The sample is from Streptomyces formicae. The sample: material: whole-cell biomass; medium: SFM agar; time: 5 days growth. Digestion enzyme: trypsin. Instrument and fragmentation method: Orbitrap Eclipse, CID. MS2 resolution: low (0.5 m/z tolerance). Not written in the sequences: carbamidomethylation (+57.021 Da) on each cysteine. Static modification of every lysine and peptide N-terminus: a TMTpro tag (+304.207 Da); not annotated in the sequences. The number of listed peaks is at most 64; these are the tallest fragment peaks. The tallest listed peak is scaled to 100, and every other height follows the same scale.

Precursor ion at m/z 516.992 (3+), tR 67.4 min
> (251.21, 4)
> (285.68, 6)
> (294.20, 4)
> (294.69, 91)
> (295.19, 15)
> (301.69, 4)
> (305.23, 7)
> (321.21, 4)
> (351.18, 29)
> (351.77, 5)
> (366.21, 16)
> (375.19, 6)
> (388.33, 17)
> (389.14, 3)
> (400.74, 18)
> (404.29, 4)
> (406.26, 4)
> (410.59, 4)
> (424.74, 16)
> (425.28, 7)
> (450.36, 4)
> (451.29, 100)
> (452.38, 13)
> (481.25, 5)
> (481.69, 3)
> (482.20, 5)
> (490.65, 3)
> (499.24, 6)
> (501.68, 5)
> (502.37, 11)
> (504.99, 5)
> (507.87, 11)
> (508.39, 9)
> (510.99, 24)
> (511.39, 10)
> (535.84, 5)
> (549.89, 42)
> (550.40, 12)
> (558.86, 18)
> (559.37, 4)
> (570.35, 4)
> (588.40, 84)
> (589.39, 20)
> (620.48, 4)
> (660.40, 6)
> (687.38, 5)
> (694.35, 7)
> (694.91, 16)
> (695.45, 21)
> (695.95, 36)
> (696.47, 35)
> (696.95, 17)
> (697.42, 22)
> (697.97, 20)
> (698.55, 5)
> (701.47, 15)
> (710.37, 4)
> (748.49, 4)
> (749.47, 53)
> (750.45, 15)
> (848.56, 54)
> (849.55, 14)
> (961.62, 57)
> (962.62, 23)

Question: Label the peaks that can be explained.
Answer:
451.29: y1 +K
588.40: y2 +H
294.69: y2^2
701.47: y3 +L
351.18: y3^2
400.74: y4^2 +V
406.26: b1 +T
620.48: b3 +IT
749.47: b4 +E
375.19: b4^2
848.56: b5 +V
424.74: b5^2
961.62: b6 +L
549.89: b7^2 +H
570.35: y2-H2O
366.21: b4-H2O^2
510.99: parent-H2O^3
452.38: y1 iso1
589.39: y2 iso1
750.45: b4 iso1
849.55: b5 iso1
962.62: b6 iso1

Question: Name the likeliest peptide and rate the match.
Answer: TITEVLHK
Reliability: almost certain

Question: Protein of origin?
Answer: Flavodoxin (KY5_7219, A0A291QL31), residues 22 to 29.

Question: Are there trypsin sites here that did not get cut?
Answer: No missed sites.

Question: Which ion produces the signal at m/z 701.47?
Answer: For m/z 701.47, the assignment is y3: the last 3 residues (LHK), charge 1+.

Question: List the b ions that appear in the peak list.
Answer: b1, b3, b4, b5, b6 and b7.